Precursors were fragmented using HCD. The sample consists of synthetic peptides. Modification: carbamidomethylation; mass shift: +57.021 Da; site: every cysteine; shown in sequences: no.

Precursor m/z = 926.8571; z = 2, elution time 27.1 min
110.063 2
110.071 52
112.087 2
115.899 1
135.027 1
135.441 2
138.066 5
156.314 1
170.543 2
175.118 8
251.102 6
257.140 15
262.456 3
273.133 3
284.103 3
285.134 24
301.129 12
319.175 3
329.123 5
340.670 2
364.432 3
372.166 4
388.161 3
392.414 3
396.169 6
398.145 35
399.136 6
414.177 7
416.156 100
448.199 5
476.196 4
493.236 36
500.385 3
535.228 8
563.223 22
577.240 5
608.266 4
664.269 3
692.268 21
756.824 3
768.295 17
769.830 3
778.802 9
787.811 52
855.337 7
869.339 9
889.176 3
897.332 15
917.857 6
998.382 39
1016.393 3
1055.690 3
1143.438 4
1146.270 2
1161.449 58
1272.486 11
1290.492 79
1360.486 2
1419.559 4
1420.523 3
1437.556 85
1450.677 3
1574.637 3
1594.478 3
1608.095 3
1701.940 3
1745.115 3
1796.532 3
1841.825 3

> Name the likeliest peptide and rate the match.
DYHFEYTECDSSGSR
Estimated confidence: 99%

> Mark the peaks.
b3+: 416.16
y12+: 1437.56
y11+: 1290.49
y10+: 1161.45
H immonium: 110.07
y13++: 787.81
y9+: 998.38
y5+: 493.24
b3-H2O+: 398.15
internal HF: 285.13
b4+: 563.22
b5+: 692.27
y7+: 768.30
y8+: 897.33
internal HF-CO: 257.14
internal YH: 301.13
y11-H2O+: 1272.49
y14++: 869.34
y13-H2O++: 778.80
a4+: 535.23
y1+: 175.12
b6+: 855.34
internal HFE: 414.18
a2+: 251.10
internal HFE-H2O: 396.17
prec-H2O++: 917.86
internal YHF: 448.20
internal YHFE: 577.24
y6+: 608.27
y10-H2O+: 1143.44
y12-H2O+: 1419.56
a5+: 664.27
internal YH-CO: 273.13
y3+: 319.18
y13+: 1574.64
a3+: 388.16
y12-NH3+: 1420.52
b10+: 1360.49
R-NH3 immonium: 112.09

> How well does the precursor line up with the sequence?
Calculated m/z: 926.8576; error: -0.5 ppm.